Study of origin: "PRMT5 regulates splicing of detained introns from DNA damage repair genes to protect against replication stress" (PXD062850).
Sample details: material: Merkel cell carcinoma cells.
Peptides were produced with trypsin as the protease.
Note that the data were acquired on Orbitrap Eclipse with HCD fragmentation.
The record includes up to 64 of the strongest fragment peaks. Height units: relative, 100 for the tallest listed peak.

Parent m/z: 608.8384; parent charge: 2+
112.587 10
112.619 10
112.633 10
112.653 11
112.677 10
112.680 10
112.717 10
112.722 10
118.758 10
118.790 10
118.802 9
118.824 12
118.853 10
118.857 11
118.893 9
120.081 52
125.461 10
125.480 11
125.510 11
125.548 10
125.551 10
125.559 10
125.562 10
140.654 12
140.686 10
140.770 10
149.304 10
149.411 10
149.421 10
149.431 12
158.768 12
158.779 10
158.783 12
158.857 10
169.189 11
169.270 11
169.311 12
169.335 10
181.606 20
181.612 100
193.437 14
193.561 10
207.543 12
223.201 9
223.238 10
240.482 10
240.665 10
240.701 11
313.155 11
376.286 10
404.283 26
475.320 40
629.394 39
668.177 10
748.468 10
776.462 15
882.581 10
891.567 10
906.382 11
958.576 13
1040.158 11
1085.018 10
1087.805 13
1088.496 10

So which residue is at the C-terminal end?
Phenylalanine, written F.

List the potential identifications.
[TMTpro]-VAPGFQFF
Confidence: 95%

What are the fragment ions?
313.155 [y2], 404.283 [b1], 475.320 [b2], 629.394 [b4], 776.462 [b5], 376.286 [a1], 748.468 [a5], 120.081 [imm(F)]

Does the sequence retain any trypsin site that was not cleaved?
It has none.

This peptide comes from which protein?
Midasin (MDN1, Q9NU22), residues 434 to 441.